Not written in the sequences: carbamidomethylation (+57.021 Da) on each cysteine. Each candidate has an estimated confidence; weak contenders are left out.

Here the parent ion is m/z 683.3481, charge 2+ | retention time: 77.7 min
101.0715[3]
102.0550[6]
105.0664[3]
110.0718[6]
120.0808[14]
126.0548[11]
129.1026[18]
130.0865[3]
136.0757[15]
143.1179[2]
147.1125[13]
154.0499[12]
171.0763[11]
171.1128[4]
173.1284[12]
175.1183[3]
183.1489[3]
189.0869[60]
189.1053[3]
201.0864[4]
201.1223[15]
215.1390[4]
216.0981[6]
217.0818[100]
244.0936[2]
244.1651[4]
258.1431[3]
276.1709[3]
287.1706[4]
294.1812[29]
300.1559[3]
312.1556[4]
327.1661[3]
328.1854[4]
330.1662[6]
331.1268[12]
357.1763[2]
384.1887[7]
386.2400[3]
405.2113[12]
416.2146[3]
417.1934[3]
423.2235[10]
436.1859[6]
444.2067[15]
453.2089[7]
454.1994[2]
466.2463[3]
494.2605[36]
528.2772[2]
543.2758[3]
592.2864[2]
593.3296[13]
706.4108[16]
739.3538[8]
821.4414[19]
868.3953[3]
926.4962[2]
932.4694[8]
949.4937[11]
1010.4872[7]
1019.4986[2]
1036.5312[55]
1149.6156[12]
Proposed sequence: SEISQDLVAEFK 99%
PTMs: none | Calculated monoisotopic mass: 1364.6824 Da | Mass error: -0.5 ppm | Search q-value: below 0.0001
Interpreted peaks: 217.08: b2; 189.09: a2; 1036.53: y9; 494.26: y4; 294.18: y2; 821.44: y7; 129.10: y1-H2O; 706.41: y6; 201.12: int IS; 444.21: int ISQD; 120.08: Imm-F; 147.11: y1; 593.33: y5; 331.13: int SQD; 1149.62: y10; 405.21: y3-H2O; 173.13: int IS-CO; 949.49: y8; 423.22: y3; 932.47: y8-NH3; 216.10: int SQ; 102.06: Imm-E; 330.17: b3; 312.16: b3-H2O; 328.19: int DLV; 201.09: int AE; 171.11: int VA; 130.09: y1-NH3; 101.07: Imm-Q; 300.16: int VAE; 466.25: y8-H2O^2; 417.19: b4; 276.17: y2-H2O; 143.12: int VA-CO; 244.09: int QD; 357.18: int QDL; 1019.50: y9-NH3

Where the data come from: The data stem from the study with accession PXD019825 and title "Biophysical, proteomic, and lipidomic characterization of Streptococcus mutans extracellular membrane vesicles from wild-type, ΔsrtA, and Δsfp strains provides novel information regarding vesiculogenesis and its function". Sample source (organism): Streptococcus mutans serotype C. Experimental condition: material: cytoplasmic membrane; medium: Terleckyj defined medium; genotype: srtA deletion. The peptides come from proteins digested with trypsin. What were the spectra measured on? Q Exactive HF.